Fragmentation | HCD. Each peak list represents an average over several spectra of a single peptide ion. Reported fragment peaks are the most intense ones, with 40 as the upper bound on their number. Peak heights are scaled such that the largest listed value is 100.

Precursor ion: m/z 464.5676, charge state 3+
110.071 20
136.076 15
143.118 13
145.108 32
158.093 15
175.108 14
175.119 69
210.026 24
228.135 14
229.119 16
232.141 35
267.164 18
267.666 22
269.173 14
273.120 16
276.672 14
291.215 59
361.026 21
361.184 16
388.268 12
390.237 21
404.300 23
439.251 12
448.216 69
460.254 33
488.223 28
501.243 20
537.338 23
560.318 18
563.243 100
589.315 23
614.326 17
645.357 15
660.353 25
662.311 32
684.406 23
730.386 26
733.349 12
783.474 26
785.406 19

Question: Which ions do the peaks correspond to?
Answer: 175.119: y1; 361.184: y3; 448.216: y4; 563.243: y5; 662.311: y6; 733.349: y7; 232.141: b1; 460.254: b3; 730.386: b7; 158.093: y1-NH3; 273.120: y2-NH3; 229.119: LD internal; 145.108: tag ion

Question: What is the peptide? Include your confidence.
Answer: [iTRAQ4plex]-SLDGAAAVDSADR
Estimated confidence: confident, 99%

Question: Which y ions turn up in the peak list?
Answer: y1, y3, y4, y5, y6 and y7.